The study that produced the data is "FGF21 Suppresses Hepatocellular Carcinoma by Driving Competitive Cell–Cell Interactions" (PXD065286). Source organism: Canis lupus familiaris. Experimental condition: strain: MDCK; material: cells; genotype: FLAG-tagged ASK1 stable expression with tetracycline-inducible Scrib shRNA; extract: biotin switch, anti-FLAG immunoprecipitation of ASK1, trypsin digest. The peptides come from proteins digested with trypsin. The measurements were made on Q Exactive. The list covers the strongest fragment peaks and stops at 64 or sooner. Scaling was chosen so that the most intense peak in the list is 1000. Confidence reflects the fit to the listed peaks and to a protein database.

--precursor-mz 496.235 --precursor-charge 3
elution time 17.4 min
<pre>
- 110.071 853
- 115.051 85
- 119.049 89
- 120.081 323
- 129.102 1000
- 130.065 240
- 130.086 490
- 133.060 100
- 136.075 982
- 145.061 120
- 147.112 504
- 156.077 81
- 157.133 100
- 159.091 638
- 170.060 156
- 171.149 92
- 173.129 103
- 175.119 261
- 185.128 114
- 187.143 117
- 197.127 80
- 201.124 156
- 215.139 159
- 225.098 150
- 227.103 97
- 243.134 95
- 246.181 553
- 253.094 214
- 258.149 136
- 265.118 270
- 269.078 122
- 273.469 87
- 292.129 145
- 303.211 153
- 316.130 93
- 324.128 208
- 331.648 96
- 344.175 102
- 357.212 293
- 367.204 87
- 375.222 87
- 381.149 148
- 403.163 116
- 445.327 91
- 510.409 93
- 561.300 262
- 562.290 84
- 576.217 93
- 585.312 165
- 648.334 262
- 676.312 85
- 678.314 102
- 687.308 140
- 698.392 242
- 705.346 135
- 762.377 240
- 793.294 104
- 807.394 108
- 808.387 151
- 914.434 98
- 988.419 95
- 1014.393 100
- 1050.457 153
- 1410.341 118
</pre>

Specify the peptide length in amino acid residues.
The peptide has 15 residues.

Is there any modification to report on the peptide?
Negative.

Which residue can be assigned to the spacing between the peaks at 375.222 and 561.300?
Gap: 186.078 | Match: tryptophan (W) | Residue mass: 186.079

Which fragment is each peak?
147.11 (y1 +K), 246.18 (y2 +V), 375.22 (y3 +E), 561.30 (y4 +W), 648.33 (y5 +S), 762.38 (y7 +GG), 687.31 (y14^2+), 185.13 (b2 +LA), 129.10 (y1-H2O), 130.09 (y1-NH3), 357.21 (y3-H2O), 344.18 (y6-H2O^2+), 157.13 (a2), 324.13 (int. ADH), 381.15 (int. ADHG), 403.16 (int. SWE), 110.07 (imm H), 159.09 (imm W)

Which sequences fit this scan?
LADHGGSSGGSWEVK
Chance of being right: 0.99

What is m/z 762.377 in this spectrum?
Peak at m/z 762.377, assigned y7: the last 7 residues (GGSWEVK), charge 1+.

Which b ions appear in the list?
b2.